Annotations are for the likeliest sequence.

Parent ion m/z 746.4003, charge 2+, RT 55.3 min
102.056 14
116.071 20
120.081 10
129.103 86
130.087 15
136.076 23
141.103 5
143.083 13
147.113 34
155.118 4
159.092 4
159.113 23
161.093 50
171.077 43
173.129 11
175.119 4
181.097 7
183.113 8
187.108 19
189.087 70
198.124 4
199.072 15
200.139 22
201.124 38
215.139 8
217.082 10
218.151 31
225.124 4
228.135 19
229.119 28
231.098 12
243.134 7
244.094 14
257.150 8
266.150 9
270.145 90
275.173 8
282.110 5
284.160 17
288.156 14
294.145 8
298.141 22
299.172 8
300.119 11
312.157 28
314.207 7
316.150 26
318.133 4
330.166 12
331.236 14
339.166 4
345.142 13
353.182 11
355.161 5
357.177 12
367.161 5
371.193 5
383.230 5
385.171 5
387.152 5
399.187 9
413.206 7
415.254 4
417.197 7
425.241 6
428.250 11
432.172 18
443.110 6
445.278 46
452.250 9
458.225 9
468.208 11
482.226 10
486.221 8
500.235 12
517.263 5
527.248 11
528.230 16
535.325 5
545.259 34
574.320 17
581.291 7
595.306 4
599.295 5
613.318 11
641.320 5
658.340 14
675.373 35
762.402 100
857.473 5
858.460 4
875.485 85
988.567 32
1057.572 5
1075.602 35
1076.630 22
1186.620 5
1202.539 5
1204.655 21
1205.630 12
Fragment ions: y1 +K 147.113; y2 +A 218.151; y3 +L 331.236; y4 +N 445.278; y5 +E 574.320; y6 +T 675.373; y7 +S 762.402; y8 +L 875.485; y9 +L 988.567; y10 +S 1075.602; y11 +E 1204.655; b2 +TS 189.087; b3 +V 288.156; b4 +E 417.197; y1-H2O 129.103; y1-NH3 130.087; y2-H2O 200.139; y2-NH3 201.124; y3-NH3 314.207; y4-NH3 428.250; y6-NH3 658.340; y8-H2O 857.473; y8-NH3 858.460; b2-H2O 171.077; b3-H2O 270.145; b4-H2O 399.187; b5-H2O 486.221; a2 161.093; int(SV-CO) 159.113; int(SV) 187.108; int(ES-H2O) 199.072; int(ES) 217.082; int(NL) 228.135; int(VE) 229.119; int(TE) 231.098; int(EN) 244.094; int(SVE-H2O) 298.141; int(NLA) 299.172; int(STE-H2O) 300.119; int(ESL-H2O) 312.157; int(SVE) 316.150; int(STE) 318.133; int(ESL) 330.166; int(ENL-H2O) 339.166; int(TEN) 345.142; int(ENL) 357.177; int(LLST) 415.254; int(STEN) 432.172; int(TENL) 458.225; imm(E) 102.056
Best match: TSVESLLSTENLAK
Conf.: 0.99
PTMs: none; Monoisotopic mass: 1490.7828 Da; Share of listed intensity explained: 74%; Bonds covered: 12 of 13; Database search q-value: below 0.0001; Order not fixed by the main ion series: T1-S2

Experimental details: Recorded for this sample: material: cell pellet. Digestion of the proteins employed trypsin. Spectrometer: Q Exactive.